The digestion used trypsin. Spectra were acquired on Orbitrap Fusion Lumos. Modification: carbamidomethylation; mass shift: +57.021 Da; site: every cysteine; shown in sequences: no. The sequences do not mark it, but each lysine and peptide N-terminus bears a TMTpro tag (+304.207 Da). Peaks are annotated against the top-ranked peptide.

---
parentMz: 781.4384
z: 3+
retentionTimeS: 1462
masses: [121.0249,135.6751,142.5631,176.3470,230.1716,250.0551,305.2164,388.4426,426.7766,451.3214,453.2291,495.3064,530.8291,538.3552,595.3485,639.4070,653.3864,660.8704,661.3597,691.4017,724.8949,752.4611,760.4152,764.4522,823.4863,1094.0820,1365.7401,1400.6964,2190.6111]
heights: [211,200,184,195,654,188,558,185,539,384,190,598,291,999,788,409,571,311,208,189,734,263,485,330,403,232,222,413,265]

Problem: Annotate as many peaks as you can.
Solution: 451.3214 y1, 538.3552 y2, 653.3864 y3, 752.4611 y4, 823.4863 y5, 426.7766 b2(2+), 495.3064 b3(2+), 530.8291 b4(2+), 595.3485 b5(2+), 660.8704 b6(2+), 724.8949 b7(2+), 760.4152 b8(2+), 305.2164 intact tag

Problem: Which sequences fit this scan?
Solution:
1. KDHAEMQAAVDSK (confidence 99%)

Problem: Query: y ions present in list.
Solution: y1, y2, y3, y4 and y5.